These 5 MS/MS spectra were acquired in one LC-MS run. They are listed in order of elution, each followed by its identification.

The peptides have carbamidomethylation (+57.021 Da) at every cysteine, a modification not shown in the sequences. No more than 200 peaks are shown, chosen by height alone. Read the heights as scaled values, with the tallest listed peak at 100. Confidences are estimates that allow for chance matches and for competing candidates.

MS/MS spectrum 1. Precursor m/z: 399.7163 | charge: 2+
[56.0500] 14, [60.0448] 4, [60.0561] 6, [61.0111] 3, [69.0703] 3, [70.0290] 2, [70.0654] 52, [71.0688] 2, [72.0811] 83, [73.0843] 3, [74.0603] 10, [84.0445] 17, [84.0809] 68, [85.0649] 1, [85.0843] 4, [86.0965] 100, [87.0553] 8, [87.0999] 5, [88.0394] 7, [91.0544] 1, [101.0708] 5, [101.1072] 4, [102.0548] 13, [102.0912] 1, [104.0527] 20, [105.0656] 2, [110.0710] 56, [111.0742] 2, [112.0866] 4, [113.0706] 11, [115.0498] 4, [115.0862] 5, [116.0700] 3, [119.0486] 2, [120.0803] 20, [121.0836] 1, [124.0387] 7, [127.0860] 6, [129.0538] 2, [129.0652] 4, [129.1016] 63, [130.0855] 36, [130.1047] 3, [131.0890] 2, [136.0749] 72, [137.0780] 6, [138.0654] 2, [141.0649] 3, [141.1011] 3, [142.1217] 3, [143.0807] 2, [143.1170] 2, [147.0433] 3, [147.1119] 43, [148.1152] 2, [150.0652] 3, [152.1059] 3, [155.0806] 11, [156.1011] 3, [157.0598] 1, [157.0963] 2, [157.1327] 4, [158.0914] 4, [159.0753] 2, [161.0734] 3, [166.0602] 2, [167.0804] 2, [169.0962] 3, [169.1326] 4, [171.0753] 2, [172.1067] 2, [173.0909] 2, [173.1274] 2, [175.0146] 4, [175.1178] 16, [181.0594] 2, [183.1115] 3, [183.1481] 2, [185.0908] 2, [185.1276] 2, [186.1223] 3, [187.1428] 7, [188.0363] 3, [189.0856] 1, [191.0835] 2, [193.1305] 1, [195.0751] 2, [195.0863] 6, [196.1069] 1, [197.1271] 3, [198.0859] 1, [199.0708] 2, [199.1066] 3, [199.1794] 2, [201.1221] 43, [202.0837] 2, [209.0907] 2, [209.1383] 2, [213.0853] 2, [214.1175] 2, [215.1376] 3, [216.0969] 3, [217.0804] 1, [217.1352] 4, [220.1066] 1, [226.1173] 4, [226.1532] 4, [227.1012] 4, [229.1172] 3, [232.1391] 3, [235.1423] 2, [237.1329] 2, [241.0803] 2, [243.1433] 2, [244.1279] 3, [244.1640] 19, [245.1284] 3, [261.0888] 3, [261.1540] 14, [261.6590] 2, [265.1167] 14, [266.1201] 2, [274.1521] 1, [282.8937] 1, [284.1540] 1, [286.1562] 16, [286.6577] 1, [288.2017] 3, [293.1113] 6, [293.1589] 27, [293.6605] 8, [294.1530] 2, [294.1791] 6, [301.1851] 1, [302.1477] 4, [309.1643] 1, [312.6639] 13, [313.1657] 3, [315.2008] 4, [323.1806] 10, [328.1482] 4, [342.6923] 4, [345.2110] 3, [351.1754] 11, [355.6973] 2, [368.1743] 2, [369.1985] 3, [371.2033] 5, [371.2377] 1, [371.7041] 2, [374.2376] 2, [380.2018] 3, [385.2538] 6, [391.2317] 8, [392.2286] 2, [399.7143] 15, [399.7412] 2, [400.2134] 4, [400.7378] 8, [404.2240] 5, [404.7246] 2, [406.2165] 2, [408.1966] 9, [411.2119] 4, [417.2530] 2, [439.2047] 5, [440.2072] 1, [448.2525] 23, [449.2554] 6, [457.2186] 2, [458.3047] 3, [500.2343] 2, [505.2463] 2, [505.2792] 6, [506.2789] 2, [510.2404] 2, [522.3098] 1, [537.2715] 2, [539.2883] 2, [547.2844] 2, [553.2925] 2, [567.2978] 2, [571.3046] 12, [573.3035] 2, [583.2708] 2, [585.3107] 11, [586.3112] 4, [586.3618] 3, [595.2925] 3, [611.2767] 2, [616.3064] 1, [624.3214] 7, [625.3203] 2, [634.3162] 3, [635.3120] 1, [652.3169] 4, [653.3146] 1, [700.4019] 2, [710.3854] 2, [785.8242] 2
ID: GGVHGPFK
Confidence in the match: 99%
Also possible: none in contention
Molecular formula: C37H55N11O9 | Calculated mass: 797.4184 Da | Precursor mass error: -0.5 ppm | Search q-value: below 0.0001
Peak assignments:
- y1, 147.1119
- y2, 294.1791
- y3, 391.2317
- y4, 448.2525
- y5, 585.3107
- y5++, 293.1589
- y6++, 342.6923
- y7++, 371.2033
- b2, 115.0498
- b3, 214.1175
- b4, 351.1754
- b5, 408.1966
- b6, 505.2463
- b7, 652.3169
- y1-H2O, 129.1016
- y1-NH3, 130.0855
- b3-H2O, 196.1069
- a2, 87.0553
- a3, 186.1223
- a4, 323.1806
- a5, 380.2018
- a7, 624.3214
- precursor++, 399.7143
- internal GVH, 294.1530
- internal GPF, 302.1477
- internal HGPF, 439.2047
- P immonium, 70.0654
- V immonium, 72.0811
- K-NH3 immonium, 84.0809
- K immonium, 101.1072
- H immonium, 110.0710
- F immonium, 120.0803
- P immonium isotope, 71.0688
- V immonium isotope, 73.0843
- K-NH3 immonium isotope, 85.0843
- H immonium isotope, 111.0742
- F immonium isotope, 121.0836
- y1-H2O isotope, 130.1047
- y1-NH3 isotope, 131.0890
- y1 isotope, 148.1152
- y5++ isotope, 293.6605
- y7++ isotope, 371.7041
- precursor++ isotope, 400.2134
- internal HGPF isotope, 440.2072
- y4 isotope, 449.2554
- y5 isotope, 586.3112
- a7 isotope, 625.3203
- b7 isotope, 653.3146

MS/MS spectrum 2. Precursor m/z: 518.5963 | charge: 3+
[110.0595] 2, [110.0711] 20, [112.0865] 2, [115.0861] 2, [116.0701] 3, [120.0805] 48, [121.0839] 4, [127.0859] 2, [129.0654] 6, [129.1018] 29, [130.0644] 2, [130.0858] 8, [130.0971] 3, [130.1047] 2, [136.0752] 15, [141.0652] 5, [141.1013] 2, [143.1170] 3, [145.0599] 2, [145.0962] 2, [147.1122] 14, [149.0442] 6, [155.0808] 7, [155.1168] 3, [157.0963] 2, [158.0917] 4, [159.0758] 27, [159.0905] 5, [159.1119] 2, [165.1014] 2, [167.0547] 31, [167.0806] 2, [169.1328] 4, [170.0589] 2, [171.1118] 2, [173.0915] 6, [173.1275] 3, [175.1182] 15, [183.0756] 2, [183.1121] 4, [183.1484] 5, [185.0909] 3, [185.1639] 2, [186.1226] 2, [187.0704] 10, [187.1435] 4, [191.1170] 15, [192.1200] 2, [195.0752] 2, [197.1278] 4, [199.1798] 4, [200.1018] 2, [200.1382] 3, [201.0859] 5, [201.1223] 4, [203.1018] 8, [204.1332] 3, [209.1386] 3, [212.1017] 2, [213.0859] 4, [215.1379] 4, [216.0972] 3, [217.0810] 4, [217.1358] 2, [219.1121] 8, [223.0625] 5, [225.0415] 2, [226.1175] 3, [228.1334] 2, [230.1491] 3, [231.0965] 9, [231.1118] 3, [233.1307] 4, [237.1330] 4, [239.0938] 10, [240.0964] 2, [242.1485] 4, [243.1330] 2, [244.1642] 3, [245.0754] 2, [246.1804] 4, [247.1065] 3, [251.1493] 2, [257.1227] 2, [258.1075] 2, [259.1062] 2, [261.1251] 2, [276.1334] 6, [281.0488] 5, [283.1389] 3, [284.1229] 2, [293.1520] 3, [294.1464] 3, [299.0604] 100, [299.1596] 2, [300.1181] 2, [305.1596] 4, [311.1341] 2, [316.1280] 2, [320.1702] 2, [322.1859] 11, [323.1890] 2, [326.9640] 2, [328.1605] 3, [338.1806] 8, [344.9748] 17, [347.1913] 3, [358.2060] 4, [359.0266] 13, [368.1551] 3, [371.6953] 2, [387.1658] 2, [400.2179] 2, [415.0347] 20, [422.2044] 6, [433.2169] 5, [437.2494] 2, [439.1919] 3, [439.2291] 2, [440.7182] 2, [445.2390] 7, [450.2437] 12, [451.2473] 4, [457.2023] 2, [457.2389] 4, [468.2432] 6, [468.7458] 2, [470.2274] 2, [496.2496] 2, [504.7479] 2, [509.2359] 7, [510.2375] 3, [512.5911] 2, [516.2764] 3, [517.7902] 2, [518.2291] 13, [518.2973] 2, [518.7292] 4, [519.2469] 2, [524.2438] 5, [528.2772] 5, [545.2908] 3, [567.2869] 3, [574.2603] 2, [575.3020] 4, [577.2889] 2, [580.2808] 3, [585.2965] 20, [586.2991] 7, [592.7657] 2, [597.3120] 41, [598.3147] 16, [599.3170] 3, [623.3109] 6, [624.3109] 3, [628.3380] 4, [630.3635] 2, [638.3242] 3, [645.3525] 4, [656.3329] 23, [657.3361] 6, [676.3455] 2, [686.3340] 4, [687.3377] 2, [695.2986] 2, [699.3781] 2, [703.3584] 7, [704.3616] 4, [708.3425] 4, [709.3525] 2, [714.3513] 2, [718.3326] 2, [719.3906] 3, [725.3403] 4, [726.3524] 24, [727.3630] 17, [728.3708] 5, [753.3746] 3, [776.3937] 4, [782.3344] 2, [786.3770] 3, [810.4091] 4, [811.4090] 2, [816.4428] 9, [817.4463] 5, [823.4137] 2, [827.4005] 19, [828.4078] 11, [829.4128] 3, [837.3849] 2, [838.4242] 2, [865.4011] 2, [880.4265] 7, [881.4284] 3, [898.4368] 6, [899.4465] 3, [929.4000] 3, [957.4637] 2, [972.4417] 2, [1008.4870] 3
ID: KAEAGAGAATEFQFR
Confidence in the match: 99%
Also possible: none in contention
Molecular formula: C68H104N20O22 | Calculated mass: 1552.7634 Da | Precursor mass error: +2.4 ppm | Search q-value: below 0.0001
Peak assignments:
- y1, 175.1182
- y2, 322.1859
- y3, 450.2437
- y4, 597.3120
- y4++, 299.1596
- y5, 726.3524
- y6, 827.4005
- y7, 898.4368
- b2, 200.1382
- b4, 400.2179
- b5, 457.2389
- b6, 528.2772
- b7, 585.2965
- b7++, 293.1520
- b8, 656.3329
- b11, 957.4637
- y1-NH3, 158.0917
- y2-NH3, 305.1596
- y3-NH3, 433.2169
- y4-NH3, 580.2808
- y5-H2O, 708.3425
- y7-H2O, 880.4265
- y7-H2O++, 440.7182
- y9-H2O, 1008.4870
- y9-H2O++, 504.7479
- b2-NH3, 183.1121
- b5-H2O, 439.2291
- b7-H2O, 567.2869
- b8-H2O, 638.3242
- b10-H2O, 810.4091
- b11-H2O++, 470.2274
- a8, 628.3380
- precursor-H2O+++, 512.5911
- internal AGA, 200.1018
- internal EAG-H2O, 240.0964
- internal AGAG, 257.1227
- internal EAG, 258.1075
- R-NH3 immonium, 112.0865
- F immonium, 120.0805
- F immonium isotope, 121.0839
- y2 isotope, 323.1890
- y3 isotope, 451.2473
- b7 isotope, 586.2991
- y4 isotope, 598.3147
- y4 2nd isotope, 599.3170
- b8 isotope, 657.3361
- b10-H2O isotope, 811.4090
- y6 isotope, 828.4078
- y6 2nd isotope, 829.4128
- y7-H2O isotope, 881.4284
- y7 isotope, 899.4465

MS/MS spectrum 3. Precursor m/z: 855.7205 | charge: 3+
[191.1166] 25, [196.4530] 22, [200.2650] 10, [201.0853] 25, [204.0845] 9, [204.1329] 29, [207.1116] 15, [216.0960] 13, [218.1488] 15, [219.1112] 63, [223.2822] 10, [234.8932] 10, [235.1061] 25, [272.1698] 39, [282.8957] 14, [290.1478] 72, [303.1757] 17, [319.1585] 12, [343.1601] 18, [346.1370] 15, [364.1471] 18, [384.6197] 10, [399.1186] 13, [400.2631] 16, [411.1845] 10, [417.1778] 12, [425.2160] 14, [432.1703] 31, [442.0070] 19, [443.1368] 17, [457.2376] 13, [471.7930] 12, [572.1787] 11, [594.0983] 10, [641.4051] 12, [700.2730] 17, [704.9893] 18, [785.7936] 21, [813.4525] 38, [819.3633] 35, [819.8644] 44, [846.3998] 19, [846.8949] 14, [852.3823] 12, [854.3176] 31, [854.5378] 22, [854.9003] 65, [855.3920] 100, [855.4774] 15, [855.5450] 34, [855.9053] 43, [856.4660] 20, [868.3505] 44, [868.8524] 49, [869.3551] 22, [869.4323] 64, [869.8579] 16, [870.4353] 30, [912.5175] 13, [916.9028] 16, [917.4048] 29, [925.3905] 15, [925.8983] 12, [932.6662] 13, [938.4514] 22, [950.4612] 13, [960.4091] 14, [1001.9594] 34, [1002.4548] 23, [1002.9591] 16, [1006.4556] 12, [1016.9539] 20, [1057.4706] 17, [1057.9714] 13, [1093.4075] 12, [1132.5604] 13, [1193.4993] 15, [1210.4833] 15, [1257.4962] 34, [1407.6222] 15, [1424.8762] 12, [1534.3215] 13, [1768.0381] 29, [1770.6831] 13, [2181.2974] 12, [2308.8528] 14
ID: EAYAQGLESEEDEDSVGDQIKPR
Confidence in the match: 90%
Also possible: none in contention
Molecular formula: C106H165N29O45 | Calculated mass: 2564.1514 Da | Precursor mass error: -4.6 ppm | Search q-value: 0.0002
Peak assignments:
- y2, 272.1698
- y3, 400.2631
- y5, 641.4051
- y7, 813.4525
- y8, 912.5175
- y15++, 852.3823
- y16++, 916.9028
- y18++, 1001.9594
- b2, 201.0853
- b3, 364.1471
- y19-NH3++, 1057.4706
- b3-H2O, 346.1370
- b4-H2O, 417.1778
- y16++ isotope, 917.4048
- y18++ isotope, 1002.4548
- y18++ 2nd isotope, 1002.9591
- y19-NH3++ isotope, 1057.9714

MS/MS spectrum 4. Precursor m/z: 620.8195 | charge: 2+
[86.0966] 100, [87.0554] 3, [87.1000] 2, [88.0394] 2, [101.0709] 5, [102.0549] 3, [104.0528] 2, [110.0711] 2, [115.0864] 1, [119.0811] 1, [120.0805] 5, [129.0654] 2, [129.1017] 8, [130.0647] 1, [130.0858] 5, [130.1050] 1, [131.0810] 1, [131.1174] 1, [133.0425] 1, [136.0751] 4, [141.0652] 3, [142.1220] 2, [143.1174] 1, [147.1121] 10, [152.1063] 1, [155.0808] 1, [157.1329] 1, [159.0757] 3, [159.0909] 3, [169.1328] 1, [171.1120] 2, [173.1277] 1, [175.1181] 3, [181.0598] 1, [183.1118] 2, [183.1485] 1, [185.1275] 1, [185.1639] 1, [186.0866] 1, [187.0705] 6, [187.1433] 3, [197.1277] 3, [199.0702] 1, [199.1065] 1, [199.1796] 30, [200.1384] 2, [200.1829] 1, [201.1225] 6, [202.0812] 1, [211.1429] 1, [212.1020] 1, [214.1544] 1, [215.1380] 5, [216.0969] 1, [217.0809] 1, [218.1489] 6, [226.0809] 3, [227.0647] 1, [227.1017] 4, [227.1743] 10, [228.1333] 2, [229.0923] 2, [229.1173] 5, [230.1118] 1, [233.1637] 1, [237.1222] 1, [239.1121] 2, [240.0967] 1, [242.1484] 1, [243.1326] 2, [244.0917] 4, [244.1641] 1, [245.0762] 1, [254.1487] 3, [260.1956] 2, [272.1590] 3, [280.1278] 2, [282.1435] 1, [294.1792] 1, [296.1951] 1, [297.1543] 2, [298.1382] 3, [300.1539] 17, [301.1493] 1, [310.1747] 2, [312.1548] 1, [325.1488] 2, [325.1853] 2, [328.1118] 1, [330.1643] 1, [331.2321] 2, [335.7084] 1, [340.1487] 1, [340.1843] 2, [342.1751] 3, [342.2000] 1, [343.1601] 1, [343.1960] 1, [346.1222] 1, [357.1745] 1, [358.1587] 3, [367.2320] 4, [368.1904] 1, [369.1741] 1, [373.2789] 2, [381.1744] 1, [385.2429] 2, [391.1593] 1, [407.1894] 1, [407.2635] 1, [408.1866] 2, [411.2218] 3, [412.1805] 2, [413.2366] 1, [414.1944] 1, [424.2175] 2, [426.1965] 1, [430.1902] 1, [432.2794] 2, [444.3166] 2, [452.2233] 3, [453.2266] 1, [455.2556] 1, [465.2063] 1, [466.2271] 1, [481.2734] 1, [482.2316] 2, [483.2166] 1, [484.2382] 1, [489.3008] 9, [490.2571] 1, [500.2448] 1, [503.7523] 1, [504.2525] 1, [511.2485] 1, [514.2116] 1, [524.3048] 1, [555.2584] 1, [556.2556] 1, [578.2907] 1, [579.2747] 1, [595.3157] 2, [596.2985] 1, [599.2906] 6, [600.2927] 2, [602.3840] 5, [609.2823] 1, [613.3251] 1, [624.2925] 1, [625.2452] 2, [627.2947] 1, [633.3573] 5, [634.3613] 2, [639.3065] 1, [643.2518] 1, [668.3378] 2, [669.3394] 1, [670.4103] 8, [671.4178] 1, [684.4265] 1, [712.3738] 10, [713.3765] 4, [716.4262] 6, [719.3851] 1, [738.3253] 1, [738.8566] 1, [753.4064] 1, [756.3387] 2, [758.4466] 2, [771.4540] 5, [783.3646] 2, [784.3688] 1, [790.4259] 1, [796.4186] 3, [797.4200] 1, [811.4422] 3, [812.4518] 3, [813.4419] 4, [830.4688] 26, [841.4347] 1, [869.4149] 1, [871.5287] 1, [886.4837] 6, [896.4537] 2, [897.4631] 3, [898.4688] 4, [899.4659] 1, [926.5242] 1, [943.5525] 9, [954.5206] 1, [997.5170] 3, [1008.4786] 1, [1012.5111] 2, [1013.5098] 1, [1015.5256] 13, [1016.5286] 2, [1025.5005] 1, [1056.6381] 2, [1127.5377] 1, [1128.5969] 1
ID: LDNSVIFGGYR
Confidence in the match: 99%
Also possible: none in contention
Molecular formula: C56H85N15O17 | Calculated mass: 1239.6248 Da | Precursor mass error: -0.3 ppm | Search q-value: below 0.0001
Peak assignments:
- y1, 175.1181
- y4, 452.2233
- y5, 599.2906
- y6, 712.3738
- y7, 811.4422
- y8, 898.4688
- y9, 1012.5111
- y10, 1127.5377
- b2, 229.1173
- b3, 343.1601
- b4, 430.1902
- b3-H2O, 325.1488
- b4-H2O, 412.1805
- b5-H2O, 511.2485
- a2, 201.1225
- internal NSV, 301.1493
- L/I immonium, 86.0966
- N immonium, 87.0554
- D immonium, 88.0394
- F immonium, 120.0805
- Y immonium, 136.0751
- L/I immonium isotope, 87.1000
- y4 isotope, 453.2266
- y5 isotope, 600.2927
- y6 isotope, 713.3765
- y7 isotope, 812.4518
- y8 isotope, 899.4659
- y9 isotope, 1013.5098

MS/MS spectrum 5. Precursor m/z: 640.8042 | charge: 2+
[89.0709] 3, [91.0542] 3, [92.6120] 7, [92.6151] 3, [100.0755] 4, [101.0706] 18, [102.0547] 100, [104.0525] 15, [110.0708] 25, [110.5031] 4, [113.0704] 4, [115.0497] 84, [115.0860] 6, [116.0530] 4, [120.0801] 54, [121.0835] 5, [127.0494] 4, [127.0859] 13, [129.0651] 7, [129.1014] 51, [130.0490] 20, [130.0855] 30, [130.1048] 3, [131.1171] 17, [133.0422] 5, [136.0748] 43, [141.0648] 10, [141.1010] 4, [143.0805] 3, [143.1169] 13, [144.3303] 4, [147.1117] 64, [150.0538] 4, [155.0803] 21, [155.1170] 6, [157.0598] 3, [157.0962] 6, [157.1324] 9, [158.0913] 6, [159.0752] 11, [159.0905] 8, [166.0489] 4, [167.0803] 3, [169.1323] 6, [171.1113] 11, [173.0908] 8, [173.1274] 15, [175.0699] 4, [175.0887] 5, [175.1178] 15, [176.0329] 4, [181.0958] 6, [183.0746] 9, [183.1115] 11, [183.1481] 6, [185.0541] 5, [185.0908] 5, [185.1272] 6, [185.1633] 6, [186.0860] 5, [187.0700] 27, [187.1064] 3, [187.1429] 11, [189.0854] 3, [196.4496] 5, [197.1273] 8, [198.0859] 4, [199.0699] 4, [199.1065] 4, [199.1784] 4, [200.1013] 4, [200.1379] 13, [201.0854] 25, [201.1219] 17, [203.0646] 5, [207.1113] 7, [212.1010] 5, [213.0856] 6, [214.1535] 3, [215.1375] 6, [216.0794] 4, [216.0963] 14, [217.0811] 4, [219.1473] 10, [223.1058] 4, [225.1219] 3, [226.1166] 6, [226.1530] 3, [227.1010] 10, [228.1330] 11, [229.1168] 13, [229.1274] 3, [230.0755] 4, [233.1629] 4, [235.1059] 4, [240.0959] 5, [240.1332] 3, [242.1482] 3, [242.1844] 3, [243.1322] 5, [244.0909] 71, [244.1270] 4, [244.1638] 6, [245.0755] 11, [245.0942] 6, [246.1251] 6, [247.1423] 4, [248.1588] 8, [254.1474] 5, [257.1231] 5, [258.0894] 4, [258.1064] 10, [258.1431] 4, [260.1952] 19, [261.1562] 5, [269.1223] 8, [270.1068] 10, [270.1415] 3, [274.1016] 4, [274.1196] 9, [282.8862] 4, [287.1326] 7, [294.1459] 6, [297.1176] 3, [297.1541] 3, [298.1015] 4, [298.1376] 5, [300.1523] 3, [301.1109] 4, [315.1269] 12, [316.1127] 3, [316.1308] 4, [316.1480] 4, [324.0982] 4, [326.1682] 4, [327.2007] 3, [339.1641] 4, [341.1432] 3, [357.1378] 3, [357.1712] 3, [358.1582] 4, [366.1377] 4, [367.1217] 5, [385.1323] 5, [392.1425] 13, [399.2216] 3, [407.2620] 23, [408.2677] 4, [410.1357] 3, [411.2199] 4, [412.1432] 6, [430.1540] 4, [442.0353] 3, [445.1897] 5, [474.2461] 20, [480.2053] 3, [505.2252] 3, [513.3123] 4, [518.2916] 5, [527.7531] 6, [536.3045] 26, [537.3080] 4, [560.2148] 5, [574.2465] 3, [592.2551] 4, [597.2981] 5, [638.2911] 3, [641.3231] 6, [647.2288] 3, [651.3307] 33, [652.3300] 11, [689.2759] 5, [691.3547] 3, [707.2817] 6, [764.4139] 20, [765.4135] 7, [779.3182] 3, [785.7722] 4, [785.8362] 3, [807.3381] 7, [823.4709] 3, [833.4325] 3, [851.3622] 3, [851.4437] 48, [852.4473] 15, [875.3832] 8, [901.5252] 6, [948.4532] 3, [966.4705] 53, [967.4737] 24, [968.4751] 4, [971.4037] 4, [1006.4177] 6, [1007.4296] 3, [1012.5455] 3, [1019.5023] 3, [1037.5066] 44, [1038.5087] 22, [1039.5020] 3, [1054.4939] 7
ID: GGEADSLDEFLK
Confidence in the match: 99%
Also possible: none in contention
Molecular formula: C55H85N13O22 | Calculated mass: 1279.5932 Da | Precursor mass error: +0.5 ppm | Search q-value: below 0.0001
Peak assignments:
- y1, 147.1117
- y2, 260.1952
- y3, 407.2620
- y4, 536.3045
- y5, 651.3307
- y6, 764.4139
- y7, 851.4437
- y8, 966.4705
- y9, 1037.5066
- b2, 115.0497
- b3, 244.0909
- b4, 315.1269
- b5, 430.1540
- y1-H2O, 129.1014
- y1-NH3, 130.0855
- y2-H2O, 242.1844
- y4-H2O, 518.2916
- y7-H2O, 833.4325
- y8-H2O, 948.4532
- y9-H2O, 1019.5023
- b4-H2O, 297.1176
- b5-H2O, 412.1432
- a3, 216.0963
- a4, 287.1326
- internal GEA-H2O, 240.0959
- internal GEA, 258.1064
- internal ADS, 274.1016
- internal EAD-H2O, 298.1015
- internal DSL-H2O, 298.1376
- internal EAD, 316.1127
- internal DSL, 316.1480
- internal LDE, 358.1582
- internal DEF, 392.1425
- internal SLDE, 445.1897
- internal LDEF, 505.2252
- E immonium, 102.0547
- F immonium, 120.0801
- b2 isotope, 116.0530
- F immonium isotope, 121.0835
- y1-H2O isotope, 130.1048
- b4 isotope, 316.1308
- y3 isotope, 408.2677
- y4 isotope, 537.3080
- y5 isotope, 652.3300
- y6 isotope, 765.4135
- y7 isotope, 852.4473
- y8 isotope, 967.4737
- y8 2nd isotope, 968.4751
- y9 isotope, 1038.5087

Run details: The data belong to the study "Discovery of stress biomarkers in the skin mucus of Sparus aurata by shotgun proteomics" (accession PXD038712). Sample organism: Sparus aurata. Gilthead seabream were exposed to mild and more intense levels of different stressors (overcrowding, repeated net-handling, hypoxia) in triplicate tanks, with four fish per tank sampled. Skin mucus proteomes were profiled by shotgun proteomics to find minimally invasive stress biomarkers and stress-related pathway changes. Recorded for this sample: material: skin mucus; treatment: hypoxia. Protease used: trypsin. The instrument in this experiment was Q Exactive.